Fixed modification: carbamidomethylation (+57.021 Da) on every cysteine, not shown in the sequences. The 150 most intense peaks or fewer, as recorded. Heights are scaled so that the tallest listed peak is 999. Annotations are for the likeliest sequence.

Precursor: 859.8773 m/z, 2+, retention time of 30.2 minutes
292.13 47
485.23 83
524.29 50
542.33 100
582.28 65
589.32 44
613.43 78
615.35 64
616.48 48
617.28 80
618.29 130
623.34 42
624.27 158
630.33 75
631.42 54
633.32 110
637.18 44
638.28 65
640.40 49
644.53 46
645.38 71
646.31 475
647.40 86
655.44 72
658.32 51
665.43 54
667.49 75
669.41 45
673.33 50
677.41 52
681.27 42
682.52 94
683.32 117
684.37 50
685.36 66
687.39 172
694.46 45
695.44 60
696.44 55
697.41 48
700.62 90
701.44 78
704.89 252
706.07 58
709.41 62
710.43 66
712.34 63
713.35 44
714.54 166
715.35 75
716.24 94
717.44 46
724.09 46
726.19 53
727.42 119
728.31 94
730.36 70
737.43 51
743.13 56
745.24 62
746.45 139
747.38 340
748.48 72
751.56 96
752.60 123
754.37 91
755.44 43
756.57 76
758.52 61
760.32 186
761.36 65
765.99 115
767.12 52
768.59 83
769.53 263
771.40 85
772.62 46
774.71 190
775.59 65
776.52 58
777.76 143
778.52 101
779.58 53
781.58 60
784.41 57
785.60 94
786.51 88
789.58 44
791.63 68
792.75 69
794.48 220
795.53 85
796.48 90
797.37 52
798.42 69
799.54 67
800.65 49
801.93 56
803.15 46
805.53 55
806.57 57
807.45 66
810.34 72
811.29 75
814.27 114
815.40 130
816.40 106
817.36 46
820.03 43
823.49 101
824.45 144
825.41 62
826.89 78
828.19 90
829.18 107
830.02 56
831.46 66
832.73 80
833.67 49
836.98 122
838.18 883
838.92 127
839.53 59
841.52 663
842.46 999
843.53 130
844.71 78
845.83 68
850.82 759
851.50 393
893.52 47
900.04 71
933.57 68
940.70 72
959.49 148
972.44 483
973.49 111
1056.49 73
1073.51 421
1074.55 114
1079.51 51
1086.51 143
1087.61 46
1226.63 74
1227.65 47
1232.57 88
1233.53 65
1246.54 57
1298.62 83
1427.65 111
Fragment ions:
| m/z | ion |
|---|---|
| 292.13 | y(2)+ |
| 646.31 | y(5)+ |
| 760.32 | y(6)+ |
| 972.44 | y(8)+ |
| 1086.51 | y(9)+ |
| 1246.54 | y(10)+ |
| 765.99 | y(13)++ |
| 633.32 | b(6)+ |
| 747.38 | b(7)+ |
| 959.49 | b(9)+ |
| 1073.51 | b(10)+ |
| 1298.62 | b(12)+ |
| 1427.65 | b(13)+ |
| 714.54 | b(13)++ |
| 794.48 | b(14)++ |
| 615.35 | b(6)-H2O+ |
| 730.36 | b(7)-NH3+ |
| 1056.49 | b(10)-NH3+ |
| 850.82 | precursor-H2O++ |
| 647.40 | y(5)+ isotope |
| 748.48 | b(7)+ isotope |
| 761.36 | y(6)+ isotope |
| 973.49 | y(8)+ isotope |
| 1074.55 | b(10)+ isotope |
| 1087.61 | y(9)+ isotope |
Peptide: STGKVCNPDNPQECL
Confidence: high
Modifications: only the fixed ones; Elemental formula: C68H111N21O27S2; Monoisotopic mass: 1717.7400 Da; Share of listed intensity explained: 27%; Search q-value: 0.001; Source protein: Angiotensin-converting enzyme 2 (ACE2, Q9BYF1); Residues: 128-142; Organism: Homo sapiens; Order not shown by the fragments: S1-T2, G3-V5, P8-D9, P11-Q12

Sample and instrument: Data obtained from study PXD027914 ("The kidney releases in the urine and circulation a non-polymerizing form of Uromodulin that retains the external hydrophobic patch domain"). In terms of species, the sample is from Homo sapiens. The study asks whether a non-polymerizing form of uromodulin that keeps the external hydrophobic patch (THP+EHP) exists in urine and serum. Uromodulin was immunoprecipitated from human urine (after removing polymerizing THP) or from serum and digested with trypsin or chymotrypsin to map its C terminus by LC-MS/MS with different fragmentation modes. Conditions of this sample: method: Orbitrap Fusion Lumos, chymotrypsin digest, CID. The digest was prepared with chymotrypsin. Dissociation method: CID. MS2 resolution: low (0.5 m/z tolerance).